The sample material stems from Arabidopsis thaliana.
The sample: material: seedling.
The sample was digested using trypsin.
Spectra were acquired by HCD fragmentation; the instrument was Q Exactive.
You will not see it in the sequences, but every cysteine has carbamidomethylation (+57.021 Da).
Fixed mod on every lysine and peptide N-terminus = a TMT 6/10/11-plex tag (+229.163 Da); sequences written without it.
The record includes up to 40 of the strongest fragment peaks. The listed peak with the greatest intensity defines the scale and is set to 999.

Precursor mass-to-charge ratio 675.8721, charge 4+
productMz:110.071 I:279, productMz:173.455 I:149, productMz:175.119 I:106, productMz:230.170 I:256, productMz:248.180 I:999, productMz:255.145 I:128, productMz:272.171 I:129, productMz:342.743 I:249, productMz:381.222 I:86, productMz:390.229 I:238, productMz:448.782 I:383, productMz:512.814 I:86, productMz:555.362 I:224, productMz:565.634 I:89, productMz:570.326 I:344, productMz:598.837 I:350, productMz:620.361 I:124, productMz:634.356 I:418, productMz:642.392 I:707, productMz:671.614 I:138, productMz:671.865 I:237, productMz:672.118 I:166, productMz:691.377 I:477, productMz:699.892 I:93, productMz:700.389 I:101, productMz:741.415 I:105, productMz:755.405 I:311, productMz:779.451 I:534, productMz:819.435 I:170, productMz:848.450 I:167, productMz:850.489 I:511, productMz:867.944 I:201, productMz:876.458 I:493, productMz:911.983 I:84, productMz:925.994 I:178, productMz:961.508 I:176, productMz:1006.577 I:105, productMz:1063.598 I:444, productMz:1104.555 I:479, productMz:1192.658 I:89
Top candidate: PKPDQDGANQQGGVAHSGLLPR
Assignment confidence: 99%
PTMs: only the fixed ones; Molecular formula: C110[13C]8H192N34[15N]2O36; Precursor mass error: +3.1 ppm; Bond coverage: 17 of 21; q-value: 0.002; Order not fixed by the main ion series: P1-K2, P3-D4, G18-L20
Assignments: 110.071 imm H; 175.119 y1; 230.170 tag ion; 255.145 y2-NH3; 272.171 y2; 342.743 b2^2; 381.222 y7-H2O^2; 390.229 y7^2; 448.782 b4^2; 512.814 b5^2; 555.362 y5; 570.326 b6^2; 598.837 b7^2; 634.356 b8^2; 642.392 y6; 671.614 precursor-NH3^4; 671.865 precursor-NH3^4 M+1; 672.118 precursor-NH3^4 M+2; 691.377 b9^2; 755.405 b10^2; 779.451 y7; 819.435 b11^2; 850.489 y8; 867.944 b13-NH3^2; 876.458 b13^2; 925.994 b14^2; 961.508 b15^2; 1006.577 y10; 1063.598 y11